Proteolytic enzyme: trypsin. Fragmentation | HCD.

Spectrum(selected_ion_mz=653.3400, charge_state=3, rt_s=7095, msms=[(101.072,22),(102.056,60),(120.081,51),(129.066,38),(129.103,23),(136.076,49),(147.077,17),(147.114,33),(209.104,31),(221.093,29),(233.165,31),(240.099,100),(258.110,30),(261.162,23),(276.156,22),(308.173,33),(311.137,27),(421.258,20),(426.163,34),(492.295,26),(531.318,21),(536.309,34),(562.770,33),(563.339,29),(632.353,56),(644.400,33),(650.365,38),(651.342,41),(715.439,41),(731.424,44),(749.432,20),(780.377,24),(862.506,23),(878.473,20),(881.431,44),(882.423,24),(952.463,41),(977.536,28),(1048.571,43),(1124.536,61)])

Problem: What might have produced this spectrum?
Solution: AHVLAASVEQATEN(+0.98)FLEK, 0.90

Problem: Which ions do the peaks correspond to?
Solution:
mz,ion
147.114,y1 +K
276.156,y2 +E
536.309,y4 +FL
651.342,y5 +N(+0.98)
780.377,y6 +E
881.431,y7 +T
952.463,y8 +A
209.104,b2 +AH
308.173,b3 +V
421.258,b4 +L
492.295,b5 +A
563.339,b6 +A
650.365,b7 +S
749.432,b8 +V
878.473,b9 +E
129.103,y1-H2O
632.353,b7-H2O
731.424,b8-H2O
233.165,FL-CO internal
240.099,EQ-H2O internal
258.110,EQ internal
261.162,FL internal
101.072,Imm-Q
102.056,Imm-E
120.081,Imm-F

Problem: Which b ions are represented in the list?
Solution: b2, b3, b4, b5, b6, b7, b8 and b9.